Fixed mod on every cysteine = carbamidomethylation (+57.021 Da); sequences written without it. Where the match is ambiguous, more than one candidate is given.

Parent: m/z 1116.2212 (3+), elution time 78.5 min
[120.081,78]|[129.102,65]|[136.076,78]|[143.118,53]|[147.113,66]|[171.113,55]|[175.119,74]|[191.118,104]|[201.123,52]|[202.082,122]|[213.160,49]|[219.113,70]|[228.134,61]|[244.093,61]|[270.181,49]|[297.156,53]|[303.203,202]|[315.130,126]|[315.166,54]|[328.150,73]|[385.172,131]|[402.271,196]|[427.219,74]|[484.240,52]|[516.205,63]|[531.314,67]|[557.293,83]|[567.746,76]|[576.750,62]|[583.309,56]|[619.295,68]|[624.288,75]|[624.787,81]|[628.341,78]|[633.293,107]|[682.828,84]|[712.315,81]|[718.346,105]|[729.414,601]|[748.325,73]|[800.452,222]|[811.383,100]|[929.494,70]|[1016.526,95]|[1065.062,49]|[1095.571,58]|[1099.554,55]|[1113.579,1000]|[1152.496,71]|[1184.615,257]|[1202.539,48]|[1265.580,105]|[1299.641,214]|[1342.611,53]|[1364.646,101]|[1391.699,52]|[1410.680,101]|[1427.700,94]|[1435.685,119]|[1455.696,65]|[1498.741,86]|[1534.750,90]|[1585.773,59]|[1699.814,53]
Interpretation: AFNN[Deamidated]KGDGPYSLVAVINSAQDAPSEAPTEVGVK [toss-up, 50%]; or AFN[Deamidated]NKGDGPYSLVAVINSAQDAPSEAPTEVGVK [toss-up, 45%]
Positional isomers that this scan does not fully resolve.
Organism: Homo sapiens
Peak identities (top candidate):
  120.08 immonium F
  129.10 y1-H2O
  136.08 immonium Y
  143.12 int VA-CO
  147.11 y1
  171.11 int VA
  191.12 a2
  201.12 int SL
  202.08 int NS
  213.16 int LV
  219.11 b2
  228.13 int IN
  244.09 int QD
  270.18 int VAV
  297.16 int INS-H2O
  303.20 y3
  315.13 int AQD
  315.17 int INS
  328.15 int PTE
  385.17 int APSE
  402.27 y4
  427.22 int PTEV
  484.24 int PTEVG
  531.31 y5
  557.29 y11 2+
  567.75 b11-H2O 2+
  576.75 b11 2+
  583.31 int PTEVGV
  624.29 b12-H2O 2+
  624.79 b12-H2O 2+ isotope
  633.29 b6
  682.83 b13 2+
  718.35 b14 2+
  729.41 y7
  748.33 b7
  800.45 y8
  929.49 y9
  1016.53 y10
  1095.57 y11-H2O
  1113.58 y11
  1152.50 b11
  1184.62 y12
  1265.58 b12
  1299.64 y13
  1364.65 b13
  1410.68 y14-NH3
  1427.70 y14
  1435.69 b14
  1498.74 y15
  1534.75 b15
  1585.77 y16
  1699.81 y17

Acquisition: Origin (species): Homo sapiens. Sample conditions: clinical group: histologically normal; time: adult; material: frontal cortex; extract: basic reversed-phase peptide fractionation; method: basic reversed-phase fractionation, LTQ Orbitrap Elite; fraction: 16. The proteins were cleaved with trypsin. Tandem mass spectra were obtained by HCD.